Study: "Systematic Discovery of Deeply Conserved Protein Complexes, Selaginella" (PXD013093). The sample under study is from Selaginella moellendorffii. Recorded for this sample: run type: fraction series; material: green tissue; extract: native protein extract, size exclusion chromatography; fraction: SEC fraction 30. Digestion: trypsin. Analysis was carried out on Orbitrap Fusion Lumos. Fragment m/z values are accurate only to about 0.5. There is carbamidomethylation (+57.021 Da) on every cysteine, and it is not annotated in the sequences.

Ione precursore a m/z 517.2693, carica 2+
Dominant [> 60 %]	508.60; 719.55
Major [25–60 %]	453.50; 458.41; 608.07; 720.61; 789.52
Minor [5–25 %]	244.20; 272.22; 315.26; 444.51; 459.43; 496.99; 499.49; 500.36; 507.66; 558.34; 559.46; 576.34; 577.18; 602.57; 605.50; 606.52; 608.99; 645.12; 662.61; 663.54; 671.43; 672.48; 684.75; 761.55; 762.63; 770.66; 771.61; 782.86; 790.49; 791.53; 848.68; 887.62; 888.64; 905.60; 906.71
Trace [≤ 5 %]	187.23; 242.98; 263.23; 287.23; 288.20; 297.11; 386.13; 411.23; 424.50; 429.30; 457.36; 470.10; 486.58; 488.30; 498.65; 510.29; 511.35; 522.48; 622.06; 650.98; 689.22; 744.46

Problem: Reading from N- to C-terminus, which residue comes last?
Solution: K = lysine.

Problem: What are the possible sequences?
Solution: GAGEGGFPTIK
Confidence: confident, 99%

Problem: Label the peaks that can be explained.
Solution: 287.23 [a_4+] | 315.26 [b_4+] | 411.23 [b_6-H2O+] | 429.30 [b_6+] | 453.50 [y_9++] | 458.41 [y_4+] | 459.43 [y_4+ isotope] | 508.60 [precursor-H2O++] | 558.34 [b_7-H2O+] | 559.46 [b_7-H2O+ isotope] | 576.34 [b_7+] | 577.18 [b_7+ isotope] | 605.50 [y_5+] | 662.61 [y_6+] | 663.54 [y_6+ isotope] | 719.55 [y_7+] | 720.61 [y_7+ isotope] | 848.68 [y_8+] | 887.62 [b_10+ or y_9-H2O+] | 905.60 [y_9+] | 906.71 [y_9+ isotope]

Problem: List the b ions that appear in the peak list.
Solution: b4, b6 and b7.

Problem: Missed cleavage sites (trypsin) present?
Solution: It has none.